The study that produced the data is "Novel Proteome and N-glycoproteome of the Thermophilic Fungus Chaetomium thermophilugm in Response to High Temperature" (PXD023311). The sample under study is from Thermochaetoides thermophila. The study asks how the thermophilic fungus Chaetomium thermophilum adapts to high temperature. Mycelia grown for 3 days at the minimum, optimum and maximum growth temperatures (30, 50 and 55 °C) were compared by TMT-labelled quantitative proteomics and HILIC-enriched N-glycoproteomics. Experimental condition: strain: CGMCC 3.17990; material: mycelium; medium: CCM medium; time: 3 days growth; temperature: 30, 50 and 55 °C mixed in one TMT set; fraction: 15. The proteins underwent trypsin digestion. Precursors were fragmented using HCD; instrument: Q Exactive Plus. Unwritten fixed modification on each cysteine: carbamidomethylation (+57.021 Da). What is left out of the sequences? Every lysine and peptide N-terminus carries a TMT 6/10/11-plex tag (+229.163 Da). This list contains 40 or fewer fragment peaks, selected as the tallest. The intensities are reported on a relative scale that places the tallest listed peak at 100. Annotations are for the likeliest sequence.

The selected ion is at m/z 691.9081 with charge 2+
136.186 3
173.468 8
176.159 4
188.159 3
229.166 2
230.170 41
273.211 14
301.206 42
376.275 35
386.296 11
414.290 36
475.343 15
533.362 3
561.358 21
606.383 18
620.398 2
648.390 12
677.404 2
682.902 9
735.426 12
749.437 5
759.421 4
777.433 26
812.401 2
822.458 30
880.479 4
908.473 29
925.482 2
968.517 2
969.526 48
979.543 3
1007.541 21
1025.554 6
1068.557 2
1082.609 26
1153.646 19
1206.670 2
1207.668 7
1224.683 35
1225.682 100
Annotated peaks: y1 376.28; y2 475.34; y3 606.38; y4 735.43; y5 822.46; y6 969.53; y7 1082.61; b1 301.21; b2 414.29; b3 561.36; b4 648.39; b5 777.43; b6 908.47; b7 1007.54; b5-18 759.42; a1 273.21; a2 386.30; a3 533.36; a4 620.40; a5 749.44; a6 880.48; a7 979.54; precursor-18(2+) 682.90; cleaved tag 230.17
Call: AIFSEMVK
Certainty: high, 99%
Runners-up: none
Chemical formula: C58[13C]8H109N11[15N]2O16S | Explained intensity: 70% | Organism: Chaetomium thermophilum | Measured neutral mass: 1381.802 Da | Residues whose order the peaks leave open: none